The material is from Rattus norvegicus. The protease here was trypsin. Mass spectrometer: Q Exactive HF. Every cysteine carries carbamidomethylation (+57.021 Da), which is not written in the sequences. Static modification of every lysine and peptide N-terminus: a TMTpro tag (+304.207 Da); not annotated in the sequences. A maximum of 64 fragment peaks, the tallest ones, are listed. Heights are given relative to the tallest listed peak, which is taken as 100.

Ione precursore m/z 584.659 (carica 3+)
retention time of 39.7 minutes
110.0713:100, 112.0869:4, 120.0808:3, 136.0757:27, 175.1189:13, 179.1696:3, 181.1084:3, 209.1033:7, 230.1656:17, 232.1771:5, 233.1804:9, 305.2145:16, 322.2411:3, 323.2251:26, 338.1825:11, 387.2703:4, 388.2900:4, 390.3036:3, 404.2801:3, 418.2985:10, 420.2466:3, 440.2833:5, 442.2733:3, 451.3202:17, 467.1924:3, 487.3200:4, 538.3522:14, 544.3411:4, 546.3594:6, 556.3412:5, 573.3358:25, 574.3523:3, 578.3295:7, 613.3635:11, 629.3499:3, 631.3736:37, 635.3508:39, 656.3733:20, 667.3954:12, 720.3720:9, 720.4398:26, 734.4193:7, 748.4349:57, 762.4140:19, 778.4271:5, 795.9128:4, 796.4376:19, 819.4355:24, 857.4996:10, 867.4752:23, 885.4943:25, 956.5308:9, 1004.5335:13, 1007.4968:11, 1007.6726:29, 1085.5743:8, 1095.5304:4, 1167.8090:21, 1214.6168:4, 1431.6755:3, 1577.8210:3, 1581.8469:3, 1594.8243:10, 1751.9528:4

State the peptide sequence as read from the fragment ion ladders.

The precursor ion (m/z 584.659, charge 3+) has a neutral mass of 1750.955 Da.

Here is the y series, read from the C-terminus and starting from water plus a proton (19.018):
y1 451.3202: +432.3024 = K(+304.21)
y2 538.3522: +87.0320 = S
y3 667.3954: +129.0432 = E
y4 796.4376: +129.0422 = E
y5 867.4752: +71.0376 = A
y6 1004.5335: +137.0583 = H
Delta (MH+ - last y): 747.43 = an unread stretch

With a proton (1.007) as the starting point, the b ladder from the N-terminus reads:
b1 418.2985: +417.2912 = L/I with the terminal +304.21
b2 578.3295: +160.0310 = C(+57.02)
b3 635.3508: +57.0213 = G
b4 748.4349: +113.0841 = L/I
b5 885.4943: +137.0594 = H
b6 956.5308: +71.0365 = A
b7 1085.5743: +129.0435 = E
b8 1214.6168: +129.0425 = E
Remaining mass between the last b ion and MH+ - H2O: 519.34 = a gap consistent with K(+304.21) + S

Match = LCGIHAEESK, mass (calc.) = 1750.953 Da. The steps do not tell L from I, so the letters chosen there are not shown by the ladders.

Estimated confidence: 99%
Fragment ions: 451.3202 = y1 | 538.3522 = y2 | 667.3954 = y3 | 796.4376 = y4 | 867.4752 = y5 | 1004.5335 = y6 | 418.2985 = b1 | 578.3295 = b2 | 635.3508 = b3 | 748.4349 = b4 | 885.4943 = b5 | 956.5308 = b6 | 1085.5743 = b7 | 1214.6168 = b8 | 778.4271 = y4-H2O | 390.3036 = a1 | 720.4398 = a4 | 857.4996 = a5 | 1751.9528 = parent | 181.1084 = int HA-CO | 209.1033 = int HA | 467.1924 = int HAEE | 110.0713 = immonium H | 305.2145 = intact tag